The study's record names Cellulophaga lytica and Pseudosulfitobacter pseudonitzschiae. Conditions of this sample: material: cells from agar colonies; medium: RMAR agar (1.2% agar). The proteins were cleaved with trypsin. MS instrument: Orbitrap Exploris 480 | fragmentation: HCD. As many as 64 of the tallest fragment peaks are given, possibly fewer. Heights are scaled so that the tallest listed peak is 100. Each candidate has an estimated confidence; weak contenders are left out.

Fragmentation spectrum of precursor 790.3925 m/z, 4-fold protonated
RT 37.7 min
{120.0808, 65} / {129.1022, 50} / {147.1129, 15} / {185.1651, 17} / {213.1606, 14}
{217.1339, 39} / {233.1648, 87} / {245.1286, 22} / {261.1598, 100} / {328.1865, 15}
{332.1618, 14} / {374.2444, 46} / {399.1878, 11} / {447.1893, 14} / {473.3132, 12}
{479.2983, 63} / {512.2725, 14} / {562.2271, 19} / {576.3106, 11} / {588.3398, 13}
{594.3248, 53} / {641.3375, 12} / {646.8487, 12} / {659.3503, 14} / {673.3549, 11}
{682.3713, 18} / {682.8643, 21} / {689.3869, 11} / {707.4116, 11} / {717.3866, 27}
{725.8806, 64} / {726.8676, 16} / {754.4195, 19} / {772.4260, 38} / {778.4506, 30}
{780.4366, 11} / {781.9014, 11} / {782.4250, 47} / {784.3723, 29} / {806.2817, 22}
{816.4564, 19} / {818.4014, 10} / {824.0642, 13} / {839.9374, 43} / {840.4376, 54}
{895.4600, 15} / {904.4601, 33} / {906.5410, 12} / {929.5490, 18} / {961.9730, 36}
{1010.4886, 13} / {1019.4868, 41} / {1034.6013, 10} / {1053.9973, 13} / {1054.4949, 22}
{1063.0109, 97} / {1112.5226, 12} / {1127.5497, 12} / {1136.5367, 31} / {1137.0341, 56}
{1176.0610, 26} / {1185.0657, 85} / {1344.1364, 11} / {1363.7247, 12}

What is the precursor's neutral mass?
A neutral mass of 3157.541 Da follows from (m/z − 1.00728) × 4.

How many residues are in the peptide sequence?
Its length is 28 residues.

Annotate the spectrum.
120.0808 = immonium F, 129.1022 = y1-H2O+, 147.1129 = y1+, 185.1651 = LV-CO internal, 213.1606 = LV internal, 217.1339 = PF-CO internal, 233.1648 = a2+, 245.1286 = PF internal, 261.1598 = b2+, 328.1865 = LVD internal, 332.1618 = PFS internal, 374.2444 = b3+, 447.1893 = PFSD internal, 473.3132 = b4+, 479.2983 = y4+, 588.3398 = b5+, 594.3248 = y5+, 646.8487 = y11++, 673.3549 = y12-H2O++, 682.3713 = y12++, 689.3869 = b6+, 707.4116 = y6+, 725.8806 = y13++, 772.4260 = b7-H2O+, 778.4506 = y7+, 782.4250 = y14++, 824.0642 = y22+++, 839.9374 = y15++, 840.4376 = y15++ M+1, 895.4600 = y16-H2O++, 904.4601 = y16++, 906.5410 = y8+, 961.9730 = y17++, 1010.4886 = y18-H2O++, 1019.4868 = y18++, 1034.6013 = y9+, 1053.9973 = y19-H2O++, 1054.4949 = y19-NH3++, 1063.0109 = y19++, 1136.5367 = y20++, 1137.0341 = y20++ M+1, 1176.0610 = y21-H2O++, 1185.0657 = y21++, 1363.7247 = y12+

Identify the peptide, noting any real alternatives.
{"IFLVDTTPFSDDEDLSAEEQKALN(+0.98)GFKK": "firm"}

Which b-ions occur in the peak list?
b2, b3, b4, b5 and b6.

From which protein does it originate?
Peptide deformylase (def, F0RFG8, Cellulophaga lytica), residues 57 to 84.